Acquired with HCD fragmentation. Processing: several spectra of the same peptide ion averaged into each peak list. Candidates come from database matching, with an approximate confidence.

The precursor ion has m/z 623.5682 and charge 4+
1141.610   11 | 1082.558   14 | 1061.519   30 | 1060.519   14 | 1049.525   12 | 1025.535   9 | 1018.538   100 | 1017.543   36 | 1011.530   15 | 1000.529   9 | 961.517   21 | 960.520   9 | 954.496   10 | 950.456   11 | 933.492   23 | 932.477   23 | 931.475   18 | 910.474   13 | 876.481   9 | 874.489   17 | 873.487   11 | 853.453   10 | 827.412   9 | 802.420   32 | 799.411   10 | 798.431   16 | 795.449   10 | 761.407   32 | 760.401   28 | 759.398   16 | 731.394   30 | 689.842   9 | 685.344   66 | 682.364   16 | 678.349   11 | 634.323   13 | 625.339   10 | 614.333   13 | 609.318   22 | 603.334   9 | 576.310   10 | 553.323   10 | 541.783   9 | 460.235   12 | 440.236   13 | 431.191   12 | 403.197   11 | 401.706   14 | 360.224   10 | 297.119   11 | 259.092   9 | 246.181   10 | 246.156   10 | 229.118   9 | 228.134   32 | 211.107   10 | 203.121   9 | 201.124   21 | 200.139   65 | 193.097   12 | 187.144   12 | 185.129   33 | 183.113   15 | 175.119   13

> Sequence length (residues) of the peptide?
22 residues.

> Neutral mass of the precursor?
(m/z − 1.00728) × 4 = 2490.244 Da.

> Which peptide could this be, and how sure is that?
VMIHQPLGGYQGQATDIEIH(cam)AR
Probability correct: 99%
Close rivals: n/a

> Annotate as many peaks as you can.
y1	175.119
y2	246.156
y3	440.236
y4	553.323
y5	682.364
y6	795.449
y7	910.474
y8	1011.530
y9	1082.558
y9^2	541.783
y11^2	634.323
b5	609.318
b8	876.481
b9	933.492
y12-17^2	689.842
a2	203.121
internal LGG	228.134

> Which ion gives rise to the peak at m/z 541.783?
Peak at m/z 541.783, assigned y9^2: the last 9 residues (ATDIEIHAR), charge 2+.

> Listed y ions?
y1, y2, y3, y4, y5, y6, y7, y8, y9 and y11.